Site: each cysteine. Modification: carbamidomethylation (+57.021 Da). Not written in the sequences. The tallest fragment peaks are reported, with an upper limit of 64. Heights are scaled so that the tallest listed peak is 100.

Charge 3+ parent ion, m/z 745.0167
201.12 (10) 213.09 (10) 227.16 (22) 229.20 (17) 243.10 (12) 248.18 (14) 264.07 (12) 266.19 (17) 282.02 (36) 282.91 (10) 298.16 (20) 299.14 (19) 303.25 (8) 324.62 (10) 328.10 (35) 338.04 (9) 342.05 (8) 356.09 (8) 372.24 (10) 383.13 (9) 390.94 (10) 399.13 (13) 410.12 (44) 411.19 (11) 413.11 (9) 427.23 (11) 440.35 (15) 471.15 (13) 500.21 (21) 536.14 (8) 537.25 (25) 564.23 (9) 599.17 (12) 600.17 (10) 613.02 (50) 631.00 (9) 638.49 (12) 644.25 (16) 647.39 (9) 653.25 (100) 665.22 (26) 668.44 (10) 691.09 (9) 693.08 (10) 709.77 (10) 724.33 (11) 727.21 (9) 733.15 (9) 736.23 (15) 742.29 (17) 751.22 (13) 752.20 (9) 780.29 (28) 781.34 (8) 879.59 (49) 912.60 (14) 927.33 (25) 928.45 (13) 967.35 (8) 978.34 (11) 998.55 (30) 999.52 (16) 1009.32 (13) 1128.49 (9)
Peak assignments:
282.02 b3
303.25 y2
410.12 b4
411.19 b4 iso1
537.25 y4
564.23 y9^2+
613.02 y10^2+
665.22 y5
727.21 b13^2+
742.29 y12^2+
751.22 b7
780.29 y6
781.34 y6 iso1
912.60 y15^2+
927.33 y7
928.45 y7 iso1
967.35 y16-18^2+
998.55 y8
999.52 y8 iso1
1009.32 b9
Putative peptide: SGHQPMLEEPEAFDQSFRK
How sure: 99%
Alternatives: none close
Molecular formula: C97H145N27O32S
Calculated monoisotopic mass: 2232.0270 Da
Precursor mass error: +0.6 ppm
Cleavages seen: 11 of 18
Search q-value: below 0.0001
Protein: AB hydrolase superfamily protein YclE (yclE, P94407)
Position in protein: 259-277
Protein's organism: Bacillus subtilis
Measured neutral mass: 2232.028 Da
Stretches of unproven order: S1-H3, P5-L7, S16-F17, R18-K19

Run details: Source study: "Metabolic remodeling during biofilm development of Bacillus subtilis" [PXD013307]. Organism of origin: Bacillus subtilis subsp. subtilis NCIB 3610 = ATCC 6051 = DSM 10. Time-resolved study of metabolic remodeling during pellicle biofilm development in Bacillus subtilis, combining metabolomics, transcriptomics and proteomics. Biofilm cells were sampled at time points from 8 to 32 hours of growth; these runs are proteomic analyses of late biofilm time points. Experimental condition: strain: NCIB 3610; material: pellicle biofilm cells; time: 32 h. Digestion protease: trypsin. Fragmented using HCD. Expect fragment mass errors of up to 0.5 m/z.